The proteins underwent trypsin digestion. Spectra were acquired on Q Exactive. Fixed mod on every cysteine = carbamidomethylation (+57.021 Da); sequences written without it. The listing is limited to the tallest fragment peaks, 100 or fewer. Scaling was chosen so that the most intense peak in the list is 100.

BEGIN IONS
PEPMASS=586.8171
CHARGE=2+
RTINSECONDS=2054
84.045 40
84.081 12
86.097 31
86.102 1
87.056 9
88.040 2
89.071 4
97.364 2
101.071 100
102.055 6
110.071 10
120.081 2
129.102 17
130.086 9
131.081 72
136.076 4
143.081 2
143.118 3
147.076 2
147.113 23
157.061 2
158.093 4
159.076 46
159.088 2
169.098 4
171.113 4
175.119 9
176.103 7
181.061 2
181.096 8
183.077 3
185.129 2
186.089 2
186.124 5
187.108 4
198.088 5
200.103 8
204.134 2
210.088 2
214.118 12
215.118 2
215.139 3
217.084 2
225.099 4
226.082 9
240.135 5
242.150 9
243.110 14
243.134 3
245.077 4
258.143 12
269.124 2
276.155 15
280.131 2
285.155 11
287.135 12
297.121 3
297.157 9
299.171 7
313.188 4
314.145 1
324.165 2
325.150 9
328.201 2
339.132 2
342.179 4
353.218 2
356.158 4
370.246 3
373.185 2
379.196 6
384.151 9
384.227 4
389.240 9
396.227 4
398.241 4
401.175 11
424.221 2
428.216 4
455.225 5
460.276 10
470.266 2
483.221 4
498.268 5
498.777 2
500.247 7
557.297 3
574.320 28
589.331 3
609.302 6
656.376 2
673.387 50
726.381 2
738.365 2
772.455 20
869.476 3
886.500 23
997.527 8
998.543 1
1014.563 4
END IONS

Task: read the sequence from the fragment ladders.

The precursor sits at m/z 586.8171 with charge 2+, so the neutral mass is 1171.620 Da.

y ladder, read from the C-terminal end, beginning with water plus a proton (19.018):
y1 147.113: +128.095 = K
y2 276.155: +129.042 = E
y3 389.240: +113.085 = L/I
y4 460.276: +71.036 = A
y5 574.320: +114.044 = N
y6 673.387: +99.067 = V
y7 772.455: +99.068 = V
y8 886.500: +114.045 = N
y9 1014.563: +128.063 = Q
From: last y ion; to: whole peptide (MH+); difference: 158.06 = a mass that would fit A + S, or G + T

b ions in order from the N-terminus, measured from a proton (1.007):
b2 159.076: +158.069 = a mass that would fit A + S, or G + T
b3 287.135: +128.059 = Q
b4 401.175: +114.040 = N
b5 500.247: +99.072 = V

Sequence with mass gaps: <158.069>QNVVNALEK. Each L may be isoleucine.

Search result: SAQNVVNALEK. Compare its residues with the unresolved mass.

- SA: calculated 158.069, observed 158.069
Total: 1171.620 Da calculated, 1171.620 Da from the precursor.

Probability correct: 99%
Matched peaks: imm(E-18) at 84.045; imm(K-17) at 84.081; imm(L/I) at 86.097; imm(N) at 87.056; imm(Q) at 101.071; imm(E) at 102.055; y1-18 at 129.102; y1-17 at 130.086; a2 at 131.081; y1 at 147.113; internal NA-28 at 158.093; b2 at 159.076; internal AL at 185.129; internal NA at 186.089; internal NV-28 at 186.124; internal AQ at 200.103; internal NV at 214.118; internal LE-28 at 215.139; internal QN at 243.110; internal LE at 243.134; y2-18 at 258.143; b3-18 at 269.124; y2 at 276.155; internal VNA at 285.155; b3 at 287.135; internal NAL at 299.171; internal NVV at 313.188; internal AQN at 314.145; internal QNV at 342.179; a4 at 373.185; b4-17 at 384.151; internal VVNA at 384.227; y3 at 389.240; internal VNAL at 398.241; b4 at 401.175; internal NALE at 428.216; y4 at 460.276; b5-17 at 483.221; y9-18(2+) at 498.777; b5 at 500.247; y5-17 at 557.297; y5 at 574.320; y6 at 673.387; y7 at 772.455; y8-17 at 869.476; y8 at 886.500; y9-17 at 997.527; y9 at 1014.563